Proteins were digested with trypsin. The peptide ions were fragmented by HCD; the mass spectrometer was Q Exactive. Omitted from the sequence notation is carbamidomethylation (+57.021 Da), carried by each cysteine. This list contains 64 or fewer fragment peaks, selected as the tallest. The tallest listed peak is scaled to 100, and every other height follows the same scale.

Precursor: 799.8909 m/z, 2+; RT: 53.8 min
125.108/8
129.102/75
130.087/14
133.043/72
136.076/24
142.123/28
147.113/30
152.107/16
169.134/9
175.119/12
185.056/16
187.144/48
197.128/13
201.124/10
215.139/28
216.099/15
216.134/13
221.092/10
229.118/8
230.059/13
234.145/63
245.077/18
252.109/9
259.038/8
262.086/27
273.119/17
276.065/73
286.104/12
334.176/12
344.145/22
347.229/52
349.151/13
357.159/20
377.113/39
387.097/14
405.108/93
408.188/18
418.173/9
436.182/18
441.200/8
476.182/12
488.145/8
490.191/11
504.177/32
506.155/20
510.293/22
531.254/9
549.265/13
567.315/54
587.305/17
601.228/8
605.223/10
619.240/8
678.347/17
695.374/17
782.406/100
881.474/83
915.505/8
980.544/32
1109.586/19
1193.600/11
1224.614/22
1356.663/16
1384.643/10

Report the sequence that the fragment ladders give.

The precursor is at m/z 799.8909, its charge is 2+, and its neutral mass is 1597.767 Da.

Here is the y series, read from the C-terminus and starting from water plus a proton (19.018):
y1 147.113: +128.095 = K
y2 234.145: +87.032 = S
y3 347.229: +113.084 = L/I
y4 510.293: +163.064 = Y
y5 567.315: +57.022 = G
y6 695.374: +128.059 = Q
y7 782.406: +87.032 = S
y8 881.474: +99.068 = V
y9 980.544: +99.070 = V
y10 1109.586: +129.042 = E
y11 1224.614: +115.028 = D
y12 1384.643: +160.029 = C(+57.02)
From the end of the y ladder to the whole peptide (MH+): 214.13 = a gap, perhaps L/I + T

For the b series, read from the N-terminus and start from a proton (1.007):
b2 215.139: +214.132 = a gap, perhaps L/I + T
b? 619.240: +404.101 = a gap, left open

Partial sequence: [214.132 Da]CDEVVSQGYLSK. L is written for L/I.

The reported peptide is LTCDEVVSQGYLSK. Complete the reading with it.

LT weighs 214.132, for the gap of 214.132.
Whole peptide: calculated 1597.766 Da, measured 1597.767.

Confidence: very high
Fragment ions:
mz,ion
129.102,y1-H2O
130.087,y1-NH3
133.043,C(cam) immonium
136.076,Y immonium
147.113,y1
187.144,a2
197.128,b2-H2O
201.124,int LS
215.139,b2
216.099,int SQ
216.134,y2-H2O
221.092,int GY
229.118,int EV
234.145,y2
245.077,int DE
262.086,int TC
273.119,int SQG
276.065,int CD
334.176,int GYL
344.145,int DEV
347.229,y3
349.151,int QGY
357.159,b3-H2O
377.113,int TCD
387.097,int CDE-H2O
405.108,int CDE
436.182,int SQGY
504.177,int CDEV
506.155,int TCDE
510.293,y4
567.315,y5
601.228,b5-H2O
619.240,b5
678.347,y6-NH3
695.374,y6
782.406,y7
881.474,y8
980.544,y9
1109.586,y10
1224.614,y11
1384.643,y12